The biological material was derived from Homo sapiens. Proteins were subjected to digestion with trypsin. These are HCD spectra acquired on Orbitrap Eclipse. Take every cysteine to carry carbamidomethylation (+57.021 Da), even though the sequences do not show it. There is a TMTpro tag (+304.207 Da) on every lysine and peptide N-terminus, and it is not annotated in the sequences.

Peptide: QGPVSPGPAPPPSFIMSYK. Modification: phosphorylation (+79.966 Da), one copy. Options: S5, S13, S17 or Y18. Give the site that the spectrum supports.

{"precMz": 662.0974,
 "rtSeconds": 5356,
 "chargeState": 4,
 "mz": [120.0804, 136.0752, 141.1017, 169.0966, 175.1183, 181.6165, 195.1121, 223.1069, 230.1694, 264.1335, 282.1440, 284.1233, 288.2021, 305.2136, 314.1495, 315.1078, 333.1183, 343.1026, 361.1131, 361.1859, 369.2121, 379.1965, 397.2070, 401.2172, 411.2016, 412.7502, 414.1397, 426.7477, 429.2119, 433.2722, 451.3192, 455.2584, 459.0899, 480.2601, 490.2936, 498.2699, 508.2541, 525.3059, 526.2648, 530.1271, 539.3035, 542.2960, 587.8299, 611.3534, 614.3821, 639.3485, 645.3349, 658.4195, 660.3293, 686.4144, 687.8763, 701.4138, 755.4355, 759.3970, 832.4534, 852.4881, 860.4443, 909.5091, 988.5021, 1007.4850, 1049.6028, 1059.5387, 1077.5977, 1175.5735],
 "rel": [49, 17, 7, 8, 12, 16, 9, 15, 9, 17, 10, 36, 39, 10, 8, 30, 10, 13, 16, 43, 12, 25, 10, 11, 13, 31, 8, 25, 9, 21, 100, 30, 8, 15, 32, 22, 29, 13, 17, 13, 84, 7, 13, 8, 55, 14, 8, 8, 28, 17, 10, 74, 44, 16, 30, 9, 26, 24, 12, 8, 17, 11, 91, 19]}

The site turns out to be S5: QGPVS[Phospho]PGPAPPPSFIMSYK. Looking at b7 at 1007.4850 and b9 at 1175.5735, the match is with S5, not with S13. On the basis of y3 at 701.4138, y4 at 832.4534 and b9 at 1175.5735, the site that fits is S5, not S17. y2 at 614.3821, y3 at 701.4138 and y4 at 832.4534: consistent with S5, not with Y18.

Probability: 99%
Peak labels:
120.0804: F immonium
136.0752: Y immonium
141.1017: internal PA-CO
169.0966: internal PA
195.1121: internal PP
264.1335: internal PPS-H2O
282.1440: internal PPS
305.2136: cleaved tag
379.1965: internal PPPS
429.2119: internal PPSF
433.2722: b1
451.3192: y1
490.2936: b2
526.2648: internal PPPSF
542.2960: internal PPSFI
614.3821: y2
639.3485: internal PPPSFI
658.4195: a4
686.4144: b4
701.4138: y3
755.4355: b5-H3PO4
832.4534: y4
852.4881: b6-H3PO4
909.5091: b7-H3PO4
1007.4850: b7
1077.5977: b9-H3PO4
1175.5735: b9